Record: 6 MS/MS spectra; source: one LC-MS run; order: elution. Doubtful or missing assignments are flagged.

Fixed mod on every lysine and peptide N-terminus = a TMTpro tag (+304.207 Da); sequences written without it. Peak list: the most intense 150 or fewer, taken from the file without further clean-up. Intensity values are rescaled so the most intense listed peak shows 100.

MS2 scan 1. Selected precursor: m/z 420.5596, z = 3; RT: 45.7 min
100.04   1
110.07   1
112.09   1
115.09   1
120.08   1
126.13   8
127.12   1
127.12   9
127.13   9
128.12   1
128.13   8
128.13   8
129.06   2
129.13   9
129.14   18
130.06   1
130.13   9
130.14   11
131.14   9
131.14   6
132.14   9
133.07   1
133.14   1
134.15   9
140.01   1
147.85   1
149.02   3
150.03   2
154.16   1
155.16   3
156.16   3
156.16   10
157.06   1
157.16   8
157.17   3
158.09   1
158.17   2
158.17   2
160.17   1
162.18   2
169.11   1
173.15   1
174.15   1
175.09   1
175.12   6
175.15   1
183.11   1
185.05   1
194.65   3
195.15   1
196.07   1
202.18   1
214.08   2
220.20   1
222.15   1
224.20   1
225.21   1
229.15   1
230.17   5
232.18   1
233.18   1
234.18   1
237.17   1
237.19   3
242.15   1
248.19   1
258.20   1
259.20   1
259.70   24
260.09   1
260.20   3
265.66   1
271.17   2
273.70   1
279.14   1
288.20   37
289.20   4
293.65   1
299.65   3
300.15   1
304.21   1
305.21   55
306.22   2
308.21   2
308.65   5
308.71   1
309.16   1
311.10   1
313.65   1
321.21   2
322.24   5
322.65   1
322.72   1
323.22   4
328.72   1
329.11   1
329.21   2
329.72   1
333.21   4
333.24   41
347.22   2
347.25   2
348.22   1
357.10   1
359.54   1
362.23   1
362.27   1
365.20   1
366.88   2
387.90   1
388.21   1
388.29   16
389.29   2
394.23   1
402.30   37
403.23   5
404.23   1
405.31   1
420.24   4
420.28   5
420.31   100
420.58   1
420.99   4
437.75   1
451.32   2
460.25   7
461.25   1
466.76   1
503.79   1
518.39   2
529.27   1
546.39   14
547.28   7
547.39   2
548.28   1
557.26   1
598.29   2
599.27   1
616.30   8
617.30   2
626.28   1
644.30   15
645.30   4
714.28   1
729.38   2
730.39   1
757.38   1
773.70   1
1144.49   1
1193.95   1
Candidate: unassigned

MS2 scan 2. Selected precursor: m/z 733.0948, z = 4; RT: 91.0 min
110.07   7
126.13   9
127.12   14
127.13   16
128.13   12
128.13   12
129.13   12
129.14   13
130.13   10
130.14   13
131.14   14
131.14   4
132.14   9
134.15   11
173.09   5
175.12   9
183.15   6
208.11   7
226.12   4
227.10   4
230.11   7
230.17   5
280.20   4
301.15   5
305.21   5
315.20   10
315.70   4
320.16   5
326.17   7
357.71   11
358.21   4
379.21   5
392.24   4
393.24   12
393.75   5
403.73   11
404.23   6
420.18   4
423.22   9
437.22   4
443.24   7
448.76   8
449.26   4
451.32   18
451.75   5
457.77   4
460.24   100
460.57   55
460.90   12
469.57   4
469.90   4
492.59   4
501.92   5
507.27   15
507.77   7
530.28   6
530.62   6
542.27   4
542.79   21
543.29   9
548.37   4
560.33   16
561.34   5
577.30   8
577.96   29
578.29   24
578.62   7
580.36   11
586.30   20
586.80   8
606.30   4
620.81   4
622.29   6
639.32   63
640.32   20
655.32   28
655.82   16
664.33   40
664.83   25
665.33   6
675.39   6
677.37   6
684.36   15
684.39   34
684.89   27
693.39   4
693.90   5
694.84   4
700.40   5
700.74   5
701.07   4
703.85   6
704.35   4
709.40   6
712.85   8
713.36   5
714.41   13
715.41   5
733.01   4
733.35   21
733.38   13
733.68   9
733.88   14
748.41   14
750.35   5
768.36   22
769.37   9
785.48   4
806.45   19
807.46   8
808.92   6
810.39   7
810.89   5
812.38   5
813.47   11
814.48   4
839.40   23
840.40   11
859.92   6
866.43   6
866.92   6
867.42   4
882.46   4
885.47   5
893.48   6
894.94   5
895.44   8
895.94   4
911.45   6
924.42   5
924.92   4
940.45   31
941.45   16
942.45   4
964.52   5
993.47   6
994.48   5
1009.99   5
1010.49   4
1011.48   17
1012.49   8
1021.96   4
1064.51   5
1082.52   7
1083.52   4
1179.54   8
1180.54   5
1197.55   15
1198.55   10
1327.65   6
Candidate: ETAAAHQASS(+79.97)SPPIDAATAEPYGFR
Estimated probability: 45%
Could also be: ETAAAHQAS(+79.97)SSPPIDAATAEPYGFR, probability 30%; ETAAAHQASSS(+79.97)PPIDAATAEPYGFR, probability 25%
Assignments (first sequence): y5 = 639.32, b11-H3PO4²⁺ = 664.33, y8 = 940.45, b11-H3PO4²⁺ iso1 = 664.83, y7 = 839.40, y6 = 768.36, b8²⁺ = 542.79, y5 iso1 = 640.32, b9²⁺ = 586.30, y9 = 1011.48, y8 iso1 = 941.45, tag reporter = 127.13, b7²⁺ = 507.27, y11 = 1197.55, tag reporter = 127.12, b5 = 748.41, tag reporter = 131.14, tag reporter = 129.14, tag reporter = 130.14, tag reporter = 129.13, tag reporter = 128.13, tag reporter = 128.13, y7 iso1 = 840.40, tag reporter = 134.15, y11 iso1 = 1198.55, tag reporter = 130.13, tag reporter = 126.13, y6 iso1 = 769.37, tag reporter = 132.14, internal PPID = 423.22, b8²⁺ iso1 = 543.29, y1 = 175.12, y9 iso1 = 1012.49, b9-H2O²⁺ = 577.30, b12-H3PO4²⁺ = 712.85, y11-H2O = 1179.54, b9²⁺ iso1 = 586.80, internal PID = 326.17, b6²⁺ = 443.24, b7²⁺ iso1 = 507.77, Imm-H = 110.07, y10 = 1082.52, y9-H2O = 993.47, b4 = 677.37, y5-NH3 = 622.29, b11-H3PO4 = 1327.65, b11-H3PO4²⁺ iso2 = 665.33, y5²⁺ = 320.16, intact tag = 305.21, y9-H2O iso1 = 994.48, y10-H2O = 1064.51, y3 = 379.21, b15²⁺ = 924.42, y6-H2O = 750.35, y11-H2O iso1 = 1180.54, b12-H3PO4²⁺ iso1 = 713.36, internal TA = 173.09, b6 = 885.47, y4 = 542.27, internal EP = 227.10, b15²⁺ iso1 = 924.92, b10-H3PO4²⁺ = 620.81, y8 iso2 = 942.45, y10 iso1 = 1083.52, tag reporter = 131.14

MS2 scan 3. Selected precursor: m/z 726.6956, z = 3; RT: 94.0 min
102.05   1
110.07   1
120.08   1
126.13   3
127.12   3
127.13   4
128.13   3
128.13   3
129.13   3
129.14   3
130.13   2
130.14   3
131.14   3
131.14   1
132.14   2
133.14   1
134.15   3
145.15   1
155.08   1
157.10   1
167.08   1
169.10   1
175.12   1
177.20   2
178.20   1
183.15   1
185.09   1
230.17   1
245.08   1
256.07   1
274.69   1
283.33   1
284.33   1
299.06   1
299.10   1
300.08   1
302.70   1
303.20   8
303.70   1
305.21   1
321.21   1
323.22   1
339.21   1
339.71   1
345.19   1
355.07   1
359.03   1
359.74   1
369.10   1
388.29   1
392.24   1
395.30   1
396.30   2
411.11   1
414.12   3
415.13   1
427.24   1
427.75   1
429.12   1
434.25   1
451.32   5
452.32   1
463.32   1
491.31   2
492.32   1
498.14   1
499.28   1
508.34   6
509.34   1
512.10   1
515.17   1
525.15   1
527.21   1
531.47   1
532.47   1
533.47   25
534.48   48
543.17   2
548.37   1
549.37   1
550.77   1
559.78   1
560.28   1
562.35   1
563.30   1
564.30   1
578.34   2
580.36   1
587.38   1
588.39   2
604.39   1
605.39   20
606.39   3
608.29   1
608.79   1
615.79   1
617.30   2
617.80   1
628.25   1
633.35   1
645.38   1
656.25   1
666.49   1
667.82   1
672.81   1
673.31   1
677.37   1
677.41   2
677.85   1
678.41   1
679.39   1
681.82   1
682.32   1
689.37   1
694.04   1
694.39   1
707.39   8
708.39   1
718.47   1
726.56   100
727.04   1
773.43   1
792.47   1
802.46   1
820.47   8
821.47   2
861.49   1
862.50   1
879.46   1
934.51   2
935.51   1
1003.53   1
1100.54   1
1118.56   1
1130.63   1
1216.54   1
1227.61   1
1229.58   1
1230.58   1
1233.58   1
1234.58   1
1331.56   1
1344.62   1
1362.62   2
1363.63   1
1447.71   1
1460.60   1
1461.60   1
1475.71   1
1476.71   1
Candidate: SVSEINS(+79.97)DDELPGK
Estimated probability: 98%
Elemental formula: C77[13C]14H151N18[15N]4O36P | Monoisotopic mass: 2177.0750 Da | Residues the ladder does not order: S7-D8
Assignments: y3 = 605.39, b4 = 707.39, b5 = 820.47, y3²⁺ = 303.20, y2 = 508.34, y1 = 451.32, tag reporter = 127.13, tag reporter = 129.13, tag reporter = 130.14, tag reporter = 127.12, tag reporter = 131.14, y3 iso1 = 606.39, tag reporter = 129.14, tag reporter = 128.13, tag reporter = 134.15, tag reporter = 126.13, tag reporter = 128.13, tag reporter = 130.13, tag reporter = 132.14, b2 = 491.31, b6 = 934.51, b5 iso1 = 821.47, b3 = 578.34, b10-H3PO4 = 1362.62, b4 iso1 = 708.39, intact tag = 305.21, b1 = 392.24, y3²⁺ iso1 = 303.70, tag reporter = 131.14, b4-H2O = 689.37, y4 = 718.47, b11-H3PO4 = 1475.71, b9-H3PO4 = 1233.58, b5-H2O = 802.46, a5 = 792.47, internal NS(+79.97)DD = 512.10, b10-H3PO4 iso1 = 1363.63, y1 iso1 = 452.32, parent-H3PO4³⁺ = 694.04, b10 = 1460.60, b7-H3PO4 = 1003.53, y2 iso1 = 509.34, b6 iso1 = 935.51, b8-H3PO4 = 1118.56, a4 = 679.39, b11-H3PO4 iso1 = 1476.71, y4²⁺ = 359.74, b10 iso1 = 1461.60, Imm-E = 102.05, b9 = 1331.56, tag reporter = 133.14, b8 = 1216.54, b9-H3PO4 iso1 = 1234.58, a2 = 463.32, b2 iso1 = 492.32, y3-H2O = 587.38

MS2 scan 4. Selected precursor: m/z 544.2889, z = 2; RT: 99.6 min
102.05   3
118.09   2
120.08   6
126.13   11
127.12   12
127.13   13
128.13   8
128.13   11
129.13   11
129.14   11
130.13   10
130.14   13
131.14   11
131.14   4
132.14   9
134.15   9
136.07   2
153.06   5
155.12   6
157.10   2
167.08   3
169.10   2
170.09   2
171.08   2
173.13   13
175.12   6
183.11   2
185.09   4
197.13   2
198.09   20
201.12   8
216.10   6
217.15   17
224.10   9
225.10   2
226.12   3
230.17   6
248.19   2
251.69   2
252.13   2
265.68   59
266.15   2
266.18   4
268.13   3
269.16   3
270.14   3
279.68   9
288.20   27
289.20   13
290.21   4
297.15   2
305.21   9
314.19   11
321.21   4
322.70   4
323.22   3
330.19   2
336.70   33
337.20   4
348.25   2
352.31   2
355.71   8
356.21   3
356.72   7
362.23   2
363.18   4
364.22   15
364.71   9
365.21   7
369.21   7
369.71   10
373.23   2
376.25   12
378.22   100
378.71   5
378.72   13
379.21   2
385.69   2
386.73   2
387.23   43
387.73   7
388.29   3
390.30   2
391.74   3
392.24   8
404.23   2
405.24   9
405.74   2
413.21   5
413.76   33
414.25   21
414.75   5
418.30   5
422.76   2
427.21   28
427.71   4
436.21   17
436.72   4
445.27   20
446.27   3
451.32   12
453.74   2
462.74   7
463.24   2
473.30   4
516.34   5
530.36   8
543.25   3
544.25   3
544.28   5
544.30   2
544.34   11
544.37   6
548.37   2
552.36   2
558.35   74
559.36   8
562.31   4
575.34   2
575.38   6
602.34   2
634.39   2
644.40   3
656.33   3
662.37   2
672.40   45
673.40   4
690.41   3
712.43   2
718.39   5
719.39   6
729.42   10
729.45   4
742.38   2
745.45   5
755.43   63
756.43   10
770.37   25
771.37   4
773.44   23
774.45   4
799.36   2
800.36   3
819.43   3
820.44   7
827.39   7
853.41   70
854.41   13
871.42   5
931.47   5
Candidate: AS(+79.97)LNTVV
Estimated probability: 98%
Elemental formula: C38[13C]7H80N9[15N]2O17P | Monoisotopic mass: 1086.5647 Da | Residues the ladder does not order: S2-L3
Assignments: b3-H3PO4 = 558.35, b5-H2O = 853.41, b4-H3PO4 = 672.40, b4 = 770.37, b5-H3PO4 = 773.44, b2-H3PO4 = 445.27, y2 = 217.15, b5-H2O iso1 = 854.41, tag reporter = 130.14, tag reporter = 127.13, tag reporter = 127.12, b1 = 376.25, tag reporter = 131.14, tag reporter = 128.13, tag reporter = 129.13, tag reporter = 126.13, tag reporter = 129.14, tag reporter = 130.13, tag reporter = 132.14, tag reporter = 134.15, intact tag = 305.21, tag reporter = 128.13, b3-H3PO4 iso1 = 559.36, b5 = 871.42, parent²⁺ = 544.28, b4-H3PO4 iso1 = 673.40, b5-H3PO4 iso1 = 774.45, tag reporter = 131.14, b4 iso1 = 771.37, b2-H3PO4 iso1 = 446.27, b3 = 656.33, a1 = 348.25, y1 = 118.09, a4 = 742.38

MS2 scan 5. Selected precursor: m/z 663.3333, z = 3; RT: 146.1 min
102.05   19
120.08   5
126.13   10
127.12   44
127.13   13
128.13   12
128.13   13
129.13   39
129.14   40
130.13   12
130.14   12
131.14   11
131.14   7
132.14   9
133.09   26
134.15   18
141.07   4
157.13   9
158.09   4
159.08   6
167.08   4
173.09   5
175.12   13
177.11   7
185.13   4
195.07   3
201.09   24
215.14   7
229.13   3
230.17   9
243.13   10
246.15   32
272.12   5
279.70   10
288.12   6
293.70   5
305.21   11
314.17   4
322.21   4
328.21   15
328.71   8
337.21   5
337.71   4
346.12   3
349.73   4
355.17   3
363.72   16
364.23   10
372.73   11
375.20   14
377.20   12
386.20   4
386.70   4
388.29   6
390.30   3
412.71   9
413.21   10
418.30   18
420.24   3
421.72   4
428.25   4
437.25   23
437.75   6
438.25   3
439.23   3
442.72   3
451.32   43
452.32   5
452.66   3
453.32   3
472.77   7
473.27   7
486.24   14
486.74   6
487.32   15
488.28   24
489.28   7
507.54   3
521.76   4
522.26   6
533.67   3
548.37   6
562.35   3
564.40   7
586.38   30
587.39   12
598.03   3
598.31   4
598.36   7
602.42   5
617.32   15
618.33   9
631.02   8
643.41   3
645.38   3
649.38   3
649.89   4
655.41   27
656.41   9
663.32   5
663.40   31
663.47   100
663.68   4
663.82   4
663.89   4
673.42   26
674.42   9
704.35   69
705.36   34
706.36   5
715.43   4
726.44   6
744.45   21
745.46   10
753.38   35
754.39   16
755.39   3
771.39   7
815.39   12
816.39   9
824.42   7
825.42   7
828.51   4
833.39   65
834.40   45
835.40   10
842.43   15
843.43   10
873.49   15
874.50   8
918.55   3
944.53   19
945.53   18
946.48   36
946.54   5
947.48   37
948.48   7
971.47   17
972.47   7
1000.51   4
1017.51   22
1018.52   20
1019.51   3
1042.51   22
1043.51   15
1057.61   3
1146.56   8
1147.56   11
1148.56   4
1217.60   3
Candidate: LS(+79.97)VSAEALESELEAR
Estimated probability: 99%
Elemental formula: C75[13C]7H140N19[15N]2O33P | Monoisotopic mass: 1986.9836 Da | Residues the ladder does not order: S2-S4
Assignments: y6 = 704.35, y7 = 833.39, y7 iso1 = 834.40, tag reporter = 127.12, tag reporter = 129.14, tag reporter = 129.13, y8 iso1 = 947.48, y8 = 946.48, b4-H2O = 753.38, y6 iso1 = 705.36, y2 = 246.15, b3-H3PO4 = 586.38, b4-H3PO4 = 673.42, y4 = 488.28, internal AE = 201.09, y9 = 1017.51, b7 = 1042.51, b5-H3PO4 = 744.45, y9 iso1 = 1018.52, b7-H3PO4 = 944.53, Imm-E = 102.05, b1 = 418.30, tag reporter = 134.15, b7-H3PO4 iso1 = 945.53, b6 = 971.47, b4-H2O iso1 = 754.39, b6-H3PO4 = 873.49, b7 iso1 = 1043.51, b2-H3PO4 = 487.32, b5 = 842.43, y5 = 617.32, y3 = 375.20, tag reporter = 128.13, y1 = 175.12, tag reporter = 127.13, tag reporter = 130.13, tag reporter = 130.14, b3-H3PO4 iso1 = 587.39, tag reporter = 128.13, y7-H2O = 815.39, tag reporter = 131.14, y10 iso1 = 1147.56, intact tag = 305.21, internal LE = 243.13, y7 iso2 = 835.40, tag reporter = 126.13, b5-H3PO4 iso1 = 745.46, b5 iso1 = 843.43, y7-H2O iso1 = 816.39, internal AL-CO = 157.13, b4-H3PO4 iso1 = 674.42, tag reporter = 132.14, y5 iso1 = 618.33, b6-H3PO4 iso1 = 874.50, y10 = 1146.56, internal LE-CO = 215.14, y4 iso1 = 489.28, y8 iso2 = 948.48, tag reporter = 131.14, b5-H2O = 824.42, b6 iso1 = 972.47, b4 = 771.39, b5-H2O iso1 = 825.42, internal SAE = 288.12, internal SA = 159.08, y6 iso2 = 706.36, b7-H3PO4 iso2 = 946.54, internal AEA = 272.12, internal AE-CO = 173.09, internal EAL = 314.17, y1-NH3 = 158.09, y10 iso2 = 1148.56, internal SA-H2O = 141.07, internal AL = 185.13, b4-H2O iso2 = 755.39, b8-H3PO4 = 1057.61, y2-NH3 = 229.13, y9 iso2 = 1019.51, a1 = 390.30, y11 = 1217.60, internal ESE = 346.12

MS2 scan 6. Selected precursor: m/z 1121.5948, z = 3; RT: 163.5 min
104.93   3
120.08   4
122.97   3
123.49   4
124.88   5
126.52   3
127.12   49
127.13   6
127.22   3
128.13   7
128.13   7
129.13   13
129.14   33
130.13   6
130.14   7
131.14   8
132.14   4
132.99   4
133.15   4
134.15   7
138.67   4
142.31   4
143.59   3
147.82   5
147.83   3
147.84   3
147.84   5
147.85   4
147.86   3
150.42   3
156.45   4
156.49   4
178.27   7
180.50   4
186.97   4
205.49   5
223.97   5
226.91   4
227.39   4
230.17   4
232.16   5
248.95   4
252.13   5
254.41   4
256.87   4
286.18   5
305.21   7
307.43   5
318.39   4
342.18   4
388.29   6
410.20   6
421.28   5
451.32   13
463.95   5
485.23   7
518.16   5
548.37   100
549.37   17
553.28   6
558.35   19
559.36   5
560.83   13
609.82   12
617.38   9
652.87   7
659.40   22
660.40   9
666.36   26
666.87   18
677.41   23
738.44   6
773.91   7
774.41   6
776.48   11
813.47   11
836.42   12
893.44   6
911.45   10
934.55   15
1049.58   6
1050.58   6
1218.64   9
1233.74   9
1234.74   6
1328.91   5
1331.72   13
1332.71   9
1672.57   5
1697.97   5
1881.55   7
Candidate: ALS(+79.97)PTGPPLISGASTVYFVADGTVEPK
Estimated probability: 85%
Could also be: something else, probability 15%
Elemental formula: C138[13C]14H243N30[15N]4O48P | Monoisotopic mass: 3361.7708 Da | Residues the ladder does not order: A1-G6, P7-L9, S11-A20, G22-T23
Assignments: y2 = 548.37, tag reporter = 127.12, tag reporter = 129.14, y3 = 677.41, y3-H2O = 659.40, b3-H3PO4 = 558.35, y2 iso1 = 549.37, y6 = 934.55, y1 = 451.32, tag reporter = 129.13, b10 = 1331.72, b5-H2O = 836.42, y4 = 776.48, b6-H3PO4 = 813.47, b6 = 911.45, b10-H3PO4 = 1233.74, y3-H2O iso1 = 660.40, b10 iso1 = 1332.71, b9 = 1218.64, tag reporter = 131.14, tag reporter = 130.14, intact tag = 305.21, tag reporter = 128.13, tag reporter = 128.13, tag reporter = 134.15, b6-H2O = 893.44, y7 = 1049.58, tag reporter = 130.13, internal VYF = 410.20, tag reporter = 127.13, y7 iso1 = 1050.58, b10-H3PO4 iso1 = 1234.74, internal GPP = 252.13, internal PPLI = 421.28, b3-H3PO4 iso1 = 559.36, tag reporter = 133.15, tag reporter = 132.14, Imm-F = 120.08

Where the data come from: Experimental condition: fraction: 5. The peptides result from digestion with trypsin. Fragmentation = HCD.